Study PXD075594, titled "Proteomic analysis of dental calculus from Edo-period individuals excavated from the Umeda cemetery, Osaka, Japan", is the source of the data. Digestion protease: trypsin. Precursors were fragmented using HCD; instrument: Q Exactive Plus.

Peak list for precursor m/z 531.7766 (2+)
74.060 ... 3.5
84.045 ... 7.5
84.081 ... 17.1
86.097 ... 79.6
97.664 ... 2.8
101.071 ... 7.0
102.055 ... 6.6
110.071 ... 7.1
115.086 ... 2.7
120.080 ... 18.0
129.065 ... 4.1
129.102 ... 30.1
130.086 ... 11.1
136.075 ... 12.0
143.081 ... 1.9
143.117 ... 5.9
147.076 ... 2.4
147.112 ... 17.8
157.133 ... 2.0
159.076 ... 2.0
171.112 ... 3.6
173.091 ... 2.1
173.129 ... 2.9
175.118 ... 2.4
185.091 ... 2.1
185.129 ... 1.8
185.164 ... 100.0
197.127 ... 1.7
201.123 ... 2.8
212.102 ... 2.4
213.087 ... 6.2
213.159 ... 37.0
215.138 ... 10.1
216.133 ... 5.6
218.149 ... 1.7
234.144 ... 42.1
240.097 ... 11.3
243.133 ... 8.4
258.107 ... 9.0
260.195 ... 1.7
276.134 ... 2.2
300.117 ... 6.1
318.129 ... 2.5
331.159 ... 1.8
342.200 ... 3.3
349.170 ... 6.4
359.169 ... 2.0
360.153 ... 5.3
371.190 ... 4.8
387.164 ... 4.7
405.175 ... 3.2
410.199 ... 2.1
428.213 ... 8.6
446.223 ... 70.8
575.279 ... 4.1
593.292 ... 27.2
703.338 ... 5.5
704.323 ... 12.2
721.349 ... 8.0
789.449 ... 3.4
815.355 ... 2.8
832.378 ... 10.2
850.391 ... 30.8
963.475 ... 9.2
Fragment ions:
147.11,y1 +K
234.14,y2 +S
349.17,y3 +N[+0.9840]
446.22,y4 +P
593.29,y5 +F
721.35,y6 +Q
850.39,y7 +E
963.48,y8 +L
213.16,b2 +VL
342.20,b3 +E
129.10,y1-H2O
130.09,y1-NH3
216.13,y2-H2O
331.16,y3-H2O
428.21,y4-H2O
575.28,y5-H2O
703.34,y6-H2O
704.32,y6-NH3
832.38,y7-H2O
185.16,a2
185.09,int. PN[+0.9840]-CO
213.09,int. PN[+0.9840]
215.14,int. LE-CO
240.10,int. EQ-H2O
243.13,int. LE
258.11,int. EQ
276.13,int. QF
300.12,int. PN[+0.9840]S
360.15,int. FPN[+0.9840]
371.19,int. LEQ
387.16,int. EQF-H2O
405.18,int. EQF
84.05,immonium E-H2O
84.08,immonium K-NH3
86.10,immonium L/I
101.07,immonium Q
102.06,immonium E
120.08,immonium F
Match: VLEQFPN[+0.9840]SK (99%)
Mods: deamidation on N7
Chemical formula: C48H75N11O16
Calculated mass: 1061.5393 Da
Explained intensity: 89%
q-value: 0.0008